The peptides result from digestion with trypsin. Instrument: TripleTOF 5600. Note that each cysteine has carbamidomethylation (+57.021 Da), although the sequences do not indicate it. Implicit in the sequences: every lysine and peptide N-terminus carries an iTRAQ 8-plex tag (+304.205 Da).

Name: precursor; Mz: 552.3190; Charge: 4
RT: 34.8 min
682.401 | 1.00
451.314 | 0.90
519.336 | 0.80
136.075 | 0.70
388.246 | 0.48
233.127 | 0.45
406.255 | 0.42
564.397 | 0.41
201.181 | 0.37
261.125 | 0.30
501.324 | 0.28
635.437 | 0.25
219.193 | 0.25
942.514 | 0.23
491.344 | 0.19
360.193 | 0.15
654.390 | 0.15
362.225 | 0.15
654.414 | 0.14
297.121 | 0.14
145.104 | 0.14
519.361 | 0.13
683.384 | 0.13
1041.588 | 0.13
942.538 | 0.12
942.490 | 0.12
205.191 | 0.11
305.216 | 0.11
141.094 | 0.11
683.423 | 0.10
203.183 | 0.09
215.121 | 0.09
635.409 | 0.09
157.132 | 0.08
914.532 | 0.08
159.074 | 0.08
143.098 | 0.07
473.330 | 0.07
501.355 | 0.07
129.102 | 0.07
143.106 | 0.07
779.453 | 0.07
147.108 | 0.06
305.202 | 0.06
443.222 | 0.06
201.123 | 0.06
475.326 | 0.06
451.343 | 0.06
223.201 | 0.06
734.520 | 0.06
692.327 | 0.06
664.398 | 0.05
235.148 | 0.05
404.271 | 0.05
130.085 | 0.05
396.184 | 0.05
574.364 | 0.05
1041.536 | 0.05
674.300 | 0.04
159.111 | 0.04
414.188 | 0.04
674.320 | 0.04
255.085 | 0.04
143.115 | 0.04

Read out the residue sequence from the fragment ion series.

The precursor has m/z 552.3190 and charge 4+, which gives a neutral mass of 2205.247 Da.

y ladder from the C-terminus, baseline water + proton = 19.018:
y1 451.314: +432.296 = K(+304.21)
y2 564.397: +113.083 = L/I
y3 635.437: +71.040 = A
MH+ - last y ion: 1570.82 = a gap of unknown composition

From a start of one proton (1.007), the b ions read from the N-terminal end:
b1 406.255: +405.248 = T with the terminal +304.21
b2 519.336: +113.081 = L/I
b3 682.401: +163.065 = Y
b4 779.453: +97.052 = P
b5 942.514: +163.061 = Y
b6 1041.588: +99.074 = V

The complement of y 635.437 lies 530.24 from b 1041.588: a gap of unknown composition

Partial sequence: TLYPYV[gap 530.24]ALK. I and L are not distinguished.

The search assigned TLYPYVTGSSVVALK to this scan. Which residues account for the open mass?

TGSSVV weighs 530.270, for the gap of 530.24.
The peptide's calculated mass is 2205.287 Da.

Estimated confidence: 0.99
Peaks accounted for: 451.314 = y1 +K; 564.397 = y2 +L; 635.437 = y3 +A; 406.255 = b1 +T; 519.336 = b2 +L; 682.401 = b3 +Y; 779.453 = b4 +P; 942.514 = b5 +Y; 1041.588 = b6 +V; 501.324 = b2-18; 664.398 = b3-18; 491.344 = a2; 654.414 = a3; 914.532 = a5; 159.074 = internal TG; 201.123 = internal VT; 233.127 = internal YP-28; 261.125 = internal YP; 360.193 = internal PYV; 136.075 = immonium Y